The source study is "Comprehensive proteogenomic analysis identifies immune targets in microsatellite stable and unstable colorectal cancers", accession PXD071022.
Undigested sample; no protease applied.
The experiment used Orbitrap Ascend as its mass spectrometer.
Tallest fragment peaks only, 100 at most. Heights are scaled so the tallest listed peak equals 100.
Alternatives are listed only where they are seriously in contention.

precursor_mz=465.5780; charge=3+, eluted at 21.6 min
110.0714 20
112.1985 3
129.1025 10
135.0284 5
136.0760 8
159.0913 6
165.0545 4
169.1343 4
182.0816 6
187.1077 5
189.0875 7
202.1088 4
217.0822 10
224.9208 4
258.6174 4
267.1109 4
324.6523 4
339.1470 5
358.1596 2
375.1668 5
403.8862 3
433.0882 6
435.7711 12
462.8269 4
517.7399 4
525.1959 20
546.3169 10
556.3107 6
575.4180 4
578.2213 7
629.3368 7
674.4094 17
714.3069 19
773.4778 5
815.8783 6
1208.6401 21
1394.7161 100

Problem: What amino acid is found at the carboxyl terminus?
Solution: Tryptophan (W)

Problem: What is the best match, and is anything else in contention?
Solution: HEEEPVKKRGW, very strong

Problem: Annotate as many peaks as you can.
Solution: 110.0714: imm(H), 159.0913: imm(W), 267.1109: b2, 435.7711: y7(2+), 525.1959: b4, 546.3169: y4, 629.3368: y10(2+), 674.4094: y5, 773.4778: y6, 1394.7161: precursor

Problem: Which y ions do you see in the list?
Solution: y4, y5, y6, y7 and y10.

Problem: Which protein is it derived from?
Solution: SWI/SNF-related matrix-associated actin-dependent regulator of chromatin subfamily E member 1-related (HMG20B, Q9P0W2), residues 46 to 56.

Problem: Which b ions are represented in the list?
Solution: b2 and b4.

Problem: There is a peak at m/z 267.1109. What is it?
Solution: For m/z 267.1109, the assignment is b2: the first 2 residues (HE), charge 1+.